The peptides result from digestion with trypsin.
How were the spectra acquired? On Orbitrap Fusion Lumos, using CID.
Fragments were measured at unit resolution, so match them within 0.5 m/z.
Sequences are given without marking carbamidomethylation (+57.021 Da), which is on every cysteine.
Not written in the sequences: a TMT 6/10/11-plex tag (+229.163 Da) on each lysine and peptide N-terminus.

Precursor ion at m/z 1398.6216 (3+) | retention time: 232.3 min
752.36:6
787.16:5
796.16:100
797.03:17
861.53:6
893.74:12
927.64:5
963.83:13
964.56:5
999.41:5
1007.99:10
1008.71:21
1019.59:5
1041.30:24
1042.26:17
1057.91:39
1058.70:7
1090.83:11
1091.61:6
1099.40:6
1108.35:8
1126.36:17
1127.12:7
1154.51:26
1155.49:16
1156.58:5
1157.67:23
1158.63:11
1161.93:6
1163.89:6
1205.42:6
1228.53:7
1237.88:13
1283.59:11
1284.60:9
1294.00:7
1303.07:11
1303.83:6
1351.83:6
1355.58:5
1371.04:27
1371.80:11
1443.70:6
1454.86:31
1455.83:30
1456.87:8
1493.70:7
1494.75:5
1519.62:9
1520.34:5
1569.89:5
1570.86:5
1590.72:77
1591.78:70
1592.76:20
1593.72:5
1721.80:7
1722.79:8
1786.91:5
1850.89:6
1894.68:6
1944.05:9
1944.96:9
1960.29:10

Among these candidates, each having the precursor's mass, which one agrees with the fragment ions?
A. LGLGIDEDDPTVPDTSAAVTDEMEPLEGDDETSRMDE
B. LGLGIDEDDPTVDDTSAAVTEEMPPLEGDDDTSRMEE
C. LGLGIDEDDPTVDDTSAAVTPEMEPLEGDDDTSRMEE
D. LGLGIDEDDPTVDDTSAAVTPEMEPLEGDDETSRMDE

Answer: B

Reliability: 99%
Assigned peaks: y6 at 752.36, y14 2+ at 796.16, y15 2+ at 861.53, b15 2+ at 893.74, b7 at 927.64, b18 2+ at 1007.99, y18 2+ at 1041.30, b19 2+ at 1057.91, y19 2+ at 1090.83, b20 2+ at 1108.35, y20 2+ at 1126.36, y10 at 1154.51, y10 M+1 at 1155.49, b9 at 1157.67, b9 M+1 at 1158.63, y11 at 1283.59, y11 M+1 at 1284.60, b23 2+ at 1303.07, y25 2+ at 1371.04, b12 at 1454.86, b12 M+1 at 1455.83, y13 at 1493.70, y13 M+1 at 1494.75, y28 2+ at 1519.62, b13 at 1569.89, b13 M+1 at 1570.86, y14 at 1590.72, y14 M+1 at 1591.78, y15 at 1721.80, y15 M+1 at 1722.79, y16 at 1850.89, b17 at 1944.05, b17 M+1 at 1944.96